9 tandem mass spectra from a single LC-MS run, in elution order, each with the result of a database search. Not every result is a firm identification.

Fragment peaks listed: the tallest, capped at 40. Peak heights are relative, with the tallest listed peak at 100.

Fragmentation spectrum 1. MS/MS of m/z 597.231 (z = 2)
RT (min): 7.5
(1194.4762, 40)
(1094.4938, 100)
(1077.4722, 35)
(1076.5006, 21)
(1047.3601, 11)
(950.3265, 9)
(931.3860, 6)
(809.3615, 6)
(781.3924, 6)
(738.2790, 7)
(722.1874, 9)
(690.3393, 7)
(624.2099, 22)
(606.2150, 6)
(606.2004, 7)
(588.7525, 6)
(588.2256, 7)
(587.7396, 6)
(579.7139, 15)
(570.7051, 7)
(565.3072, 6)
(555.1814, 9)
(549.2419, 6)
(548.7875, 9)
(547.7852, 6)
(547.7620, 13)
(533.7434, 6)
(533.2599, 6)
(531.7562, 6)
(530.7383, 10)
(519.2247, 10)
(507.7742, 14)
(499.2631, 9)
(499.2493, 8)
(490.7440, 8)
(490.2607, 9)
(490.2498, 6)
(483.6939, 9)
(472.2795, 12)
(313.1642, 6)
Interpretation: SRS(+79.97)GSS(+79.97)PEVK
Assignment confidence: likely
Other candidates: SRSGS(+79.97)S(+79.97)PEVK [long shot]; SRS(+79.97)GS(+79.97)SPEVK [long shot]; S(+79.97)RSGSS(+79.97)PEVK [long shot]
Assigned peaks, taking the likeliest candidate: b3-98 313.16, y4 472.28, b5 555.18, parent-18^2 588.23, b6-98 624.21, b6 722.19, y8 950.33, b9 1047.36

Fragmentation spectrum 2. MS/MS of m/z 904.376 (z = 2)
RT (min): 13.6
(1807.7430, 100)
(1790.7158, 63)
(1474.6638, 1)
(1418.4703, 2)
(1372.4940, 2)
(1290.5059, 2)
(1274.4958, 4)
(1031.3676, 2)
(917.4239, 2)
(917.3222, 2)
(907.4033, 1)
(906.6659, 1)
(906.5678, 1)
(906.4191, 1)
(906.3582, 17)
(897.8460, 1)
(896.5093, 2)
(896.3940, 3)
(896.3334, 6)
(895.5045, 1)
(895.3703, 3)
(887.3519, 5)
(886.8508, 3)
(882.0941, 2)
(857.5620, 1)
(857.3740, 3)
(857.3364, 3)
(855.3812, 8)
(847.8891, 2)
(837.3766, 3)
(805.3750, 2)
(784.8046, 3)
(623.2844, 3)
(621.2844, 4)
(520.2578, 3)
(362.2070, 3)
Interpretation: QINYKEDS(+79.97)ESDGSQK
Assignment confidence: likely
Other candidates: QINY(+79.97)KEDSESDGSQK [long shot]
Assigned peaks, taking the likeliest candidate: y3 362.21, y6 621.28, parent-98^2 855.38, parent-18^2 895.37, y8 917.32, b10 1274.50, b11-17 1372.49, parent 1807.74

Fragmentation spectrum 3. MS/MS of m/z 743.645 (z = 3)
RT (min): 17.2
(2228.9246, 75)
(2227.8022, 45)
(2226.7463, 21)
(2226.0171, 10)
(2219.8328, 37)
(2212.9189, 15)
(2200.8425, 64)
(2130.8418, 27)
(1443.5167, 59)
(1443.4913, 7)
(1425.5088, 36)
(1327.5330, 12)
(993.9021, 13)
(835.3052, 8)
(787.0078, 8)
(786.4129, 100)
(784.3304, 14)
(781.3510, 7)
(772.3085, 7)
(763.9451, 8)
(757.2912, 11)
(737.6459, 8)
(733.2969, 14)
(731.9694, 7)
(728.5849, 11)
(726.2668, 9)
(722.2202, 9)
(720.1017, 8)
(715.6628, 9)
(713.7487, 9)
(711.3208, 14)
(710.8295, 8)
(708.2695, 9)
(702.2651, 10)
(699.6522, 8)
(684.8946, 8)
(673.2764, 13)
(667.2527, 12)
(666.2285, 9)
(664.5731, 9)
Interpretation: LEDDDKSEES(+79.97)SQPEAGAVSR
Assignment confidence: long shot
Other candidates: LEDDDKS(+79.97)EESSQPEAGAVSR [long shot]; LEDDDKSEESS(+79.97)QPEAGAVSR [long shot]
Assigned peaks, taking the likeliest candidate: b12-98^2 673.28, b12-17^2 713.75, parent-18^3 737.65, y8 786.41, b14^2 835.31, y18^2 993.90, b12-18 1425.51, b12 1443.52, parent 2228.92

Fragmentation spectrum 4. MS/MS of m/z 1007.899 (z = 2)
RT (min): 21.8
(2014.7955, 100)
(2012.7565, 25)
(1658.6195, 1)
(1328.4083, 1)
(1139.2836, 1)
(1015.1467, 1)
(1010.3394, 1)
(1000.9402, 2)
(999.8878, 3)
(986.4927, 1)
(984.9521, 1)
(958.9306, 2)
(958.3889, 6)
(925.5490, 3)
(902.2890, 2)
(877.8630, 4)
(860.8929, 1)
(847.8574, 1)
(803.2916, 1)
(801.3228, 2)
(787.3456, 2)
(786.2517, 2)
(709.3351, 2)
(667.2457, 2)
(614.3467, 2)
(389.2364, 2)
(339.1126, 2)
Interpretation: YPQNS(+79.97)DDEENEPQIEK
Assignment confidence: toss-up
Assigned peaks: y3 389.24, y5 614.35, y8 986.49, parent 2014.80

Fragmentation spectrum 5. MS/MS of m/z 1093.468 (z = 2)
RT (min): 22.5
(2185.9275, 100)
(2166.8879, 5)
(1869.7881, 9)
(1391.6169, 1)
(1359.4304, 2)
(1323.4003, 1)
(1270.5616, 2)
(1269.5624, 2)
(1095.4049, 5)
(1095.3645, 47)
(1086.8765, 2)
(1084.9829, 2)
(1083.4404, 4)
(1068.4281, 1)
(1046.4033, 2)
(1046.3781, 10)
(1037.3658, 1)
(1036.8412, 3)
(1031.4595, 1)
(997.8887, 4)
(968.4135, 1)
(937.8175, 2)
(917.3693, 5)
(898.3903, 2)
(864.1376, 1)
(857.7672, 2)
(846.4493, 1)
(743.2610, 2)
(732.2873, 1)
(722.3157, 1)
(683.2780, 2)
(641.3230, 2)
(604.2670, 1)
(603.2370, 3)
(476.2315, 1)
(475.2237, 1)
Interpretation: STQPQQNNEELPT(+79.97)YEEAK
Assignment confidence: toss-up
Other candidates: STQPQQNNEELPTY(+79.97)EEAK [long shot]
Assigned peaks, taking the likeliest candidate: y4 476.23, b8 898.39, y7 917.37, b11 1269.56, b11 iso1 1270.56, y15 1869.79, parent 2185.93

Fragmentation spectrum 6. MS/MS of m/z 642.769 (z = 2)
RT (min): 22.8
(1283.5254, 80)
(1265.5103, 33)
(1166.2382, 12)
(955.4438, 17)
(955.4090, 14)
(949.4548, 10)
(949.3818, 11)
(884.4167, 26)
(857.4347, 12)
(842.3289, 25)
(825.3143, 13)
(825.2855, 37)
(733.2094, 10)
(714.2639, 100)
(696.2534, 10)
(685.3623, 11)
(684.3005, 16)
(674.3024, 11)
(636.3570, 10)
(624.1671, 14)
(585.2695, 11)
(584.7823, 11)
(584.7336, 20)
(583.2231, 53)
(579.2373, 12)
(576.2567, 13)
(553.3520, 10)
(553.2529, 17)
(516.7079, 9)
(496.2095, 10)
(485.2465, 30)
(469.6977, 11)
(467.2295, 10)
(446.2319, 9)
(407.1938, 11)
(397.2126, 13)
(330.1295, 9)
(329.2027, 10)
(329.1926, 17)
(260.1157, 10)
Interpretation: EEALQMSS(+79.97)PGR
Assignment confidence: very likely
Other candidates: EEALQMS(+79.97)SPGR [long shot]
Order not shown by the fragments: E1-A3, S7-S8, P9-R11
Assigned peaks, taking the likeliest candidate: y3 329.19, b3 330.13, y8-17^2 469.70, y5-98 485.25, y5 583.22, b6-18 684.30, y6-18 696.25, y6 714.26, y7 842.33, y8-98 857.43, y8 955.41

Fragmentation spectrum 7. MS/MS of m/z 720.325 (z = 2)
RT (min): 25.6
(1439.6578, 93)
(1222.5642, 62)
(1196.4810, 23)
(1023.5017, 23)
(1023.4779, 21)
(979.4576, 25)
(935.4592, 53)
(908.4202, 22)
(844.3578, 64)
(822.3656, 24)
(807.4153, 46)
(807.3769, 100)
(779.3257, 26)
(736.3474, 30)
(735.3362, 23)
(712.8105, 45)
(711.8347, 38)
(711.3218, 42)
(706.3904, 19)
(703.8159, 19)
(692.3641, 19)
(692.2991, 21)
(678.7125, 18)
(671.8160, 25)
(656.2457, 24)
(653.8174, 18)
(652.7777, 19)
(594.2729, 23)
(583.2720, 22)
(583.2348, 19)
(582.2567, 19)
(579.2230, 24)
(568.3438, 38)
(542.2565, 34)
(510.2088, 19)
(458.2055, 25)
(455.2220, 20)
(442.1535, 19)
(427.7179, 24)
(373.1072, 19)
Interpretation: TDNSSLSS(+79.97)PLNPK
Assignment confidence: very likely
Order not shown by the fragments: T1-S5, P9-N11, P12-K13
Assigned peaks: y5 568.34, parent-18^2 711.32, y6 735.34, y7 822.37, y8 935.46, b11 1196.48

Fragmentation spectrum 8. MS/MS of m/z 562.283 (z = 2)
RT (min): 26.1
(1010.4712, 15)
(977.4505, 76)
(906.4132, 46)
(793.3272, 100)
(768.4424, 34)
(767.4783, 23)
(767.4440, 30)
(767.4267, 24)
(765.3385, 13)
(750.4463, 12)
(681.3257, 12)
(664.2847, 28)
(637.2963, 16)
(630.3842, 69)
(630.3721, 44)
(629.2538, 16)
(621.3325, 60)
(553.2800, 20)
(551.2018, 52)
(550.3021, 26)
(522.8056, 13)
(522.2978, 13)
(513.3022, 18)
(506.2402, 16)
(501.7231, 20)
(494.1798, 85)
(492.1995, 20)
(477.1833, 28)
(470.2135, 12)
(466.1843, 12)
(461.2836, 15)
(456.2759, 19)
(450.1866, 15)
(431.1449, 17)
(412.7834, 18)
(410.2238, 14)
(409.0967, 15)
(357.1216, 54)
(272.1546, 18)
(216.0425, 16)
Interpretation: LY(+79.97)HGLELAK
Assignment confidence: near certain
Order not shown by the fragments: none
Assigned peaks: imm. Y(ph) 216.04, b2 357.12, a3 466.18, b3 494.18, b4 551.20, parent-18^2 553.28, y6 630.38, b5 664.28, a6 765.34, y7 767.44, b6 793.33, b7 906.41, b8 977.45, y8 1010.47

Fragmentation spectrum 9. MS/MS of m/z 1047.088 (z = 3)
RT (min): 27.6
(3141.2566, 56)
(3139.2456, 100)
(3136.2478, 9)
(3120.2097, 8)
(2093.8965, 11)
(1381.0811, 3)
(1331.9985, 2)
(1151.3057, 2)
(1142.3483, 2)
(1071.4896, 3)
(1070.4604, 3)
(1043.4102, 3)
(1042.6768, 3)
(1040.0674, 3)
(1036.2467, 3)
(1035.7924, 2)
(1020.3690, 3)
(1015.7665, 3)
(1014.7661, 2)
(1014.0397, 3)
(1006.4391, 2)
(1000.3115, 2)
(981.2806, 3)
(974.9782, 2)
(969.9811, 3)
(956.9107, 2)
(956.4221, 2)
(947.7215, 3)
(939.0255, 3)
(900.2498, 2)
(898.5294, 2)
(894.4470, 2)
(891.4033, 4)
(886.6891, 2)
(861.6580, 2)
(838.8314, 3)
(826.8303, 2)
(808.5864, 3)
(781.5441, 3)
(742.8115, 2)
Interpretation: NTSS(+79.97)DNSDVEVMPAQS(+79.97)PREDEESSIQK
Assignment confidence: long shot
Other candidates: NTS(+79.97)SDNSDVEVMPAQS(+79.97)PREDEESSIQK [long shot]; NT(+79.97)SSDNSDVEVMPAQS(+79.97)PREDEESSIQK [long shot]; NTSSDNS(+79.97)DVEVMPAQS(+79.97)PREDEESSIQK [long shot]
Assigned peaks, taking the likeliest candidate: y12^2 742.81, y16^2 956.42, b9 1000.31, y18^2 1070.46, parent 3139.25

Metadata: Derived from Homo sapiens. Experimental condition: strain: HEK293T; material: cell lysate; extract: TiO2 phosphopeptide enrichment. Proteins were cut into peptides with trypsin.